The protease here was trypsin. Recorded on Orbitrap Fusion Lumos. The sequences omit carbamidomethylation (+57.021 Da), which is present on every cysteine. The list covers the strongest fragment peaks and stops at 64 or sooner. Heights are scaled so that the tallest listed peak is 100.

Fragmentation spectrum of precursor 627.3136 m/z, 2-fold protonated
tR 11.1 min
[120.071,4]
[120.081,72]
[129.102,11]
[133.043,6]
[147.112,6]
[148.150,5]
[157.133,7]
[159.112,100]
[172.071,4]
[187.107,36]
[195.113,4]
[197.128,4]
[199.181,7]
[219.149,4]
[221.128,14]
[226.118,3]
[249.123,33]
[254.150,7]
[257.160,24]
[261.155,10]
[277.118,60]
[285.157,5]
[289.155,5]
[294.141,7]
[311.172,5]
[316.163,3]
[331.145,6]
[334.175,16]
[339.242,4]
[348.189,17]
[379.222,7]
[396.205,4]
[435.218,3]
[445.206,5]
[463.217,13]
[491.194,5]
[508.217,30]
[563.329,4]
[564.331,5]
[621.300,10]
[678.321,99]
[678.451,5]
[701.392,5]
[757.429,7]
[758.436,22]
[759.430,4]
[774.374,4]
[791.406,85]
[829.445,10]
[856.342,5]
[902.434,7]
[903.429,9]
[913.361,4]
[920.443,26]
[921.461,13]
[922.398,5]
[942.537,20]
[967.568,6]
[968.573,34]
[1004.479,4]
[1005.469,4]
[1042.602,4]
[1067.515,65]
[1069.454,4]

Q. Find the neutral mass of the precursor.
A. That works out to 1252.613 Da: (m/z − 1.00728) × 2.

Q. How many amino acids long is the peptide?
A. Length: 11 residues.

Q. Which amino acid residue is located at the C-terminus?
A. K, that is, lysine.

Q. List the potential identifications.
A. SVFEIGLCSNK
P(correct): 99%
Next best: none in contention

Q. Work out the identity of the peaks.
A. a2 (159.112), y6 (678.321), y7 (791.406), imm. F (120.081), y9 (1067.515), internal FE (277.118), b2 (187.107), internal FE-CO (249.123), y4 (508.217), y8 (920.443), y3 (348.189), b3 (334.175), b4 (463.217), y1-H2O (129.102), y5 (621.300), y2 (261.155), y8-NH3 (903.429), y8-H2O (902.434), internal GLC (331.145), y1 (147.112), imm. C(cam) (133.043), b4-H2O (445.206), y4-NH3 (491.194), y7^2 (396.205), y7-NH3 (774.374), b3-H2O (316.163)

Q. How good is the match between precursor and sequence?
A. Calc. m/z 627.3134, error +0.4 ppm.

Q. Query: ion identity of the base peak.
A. That peak, m/z 159.112, is a2: the first 2 residues (SV), charge 1+, minus CO.

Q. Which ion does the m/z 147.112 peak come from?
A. m/z 147.112 represents y1, namely the last residue (K), charge 1+.

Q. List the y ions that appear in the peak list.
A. y1, y2, y3, y4, y5, y6, y7, y8 and y9.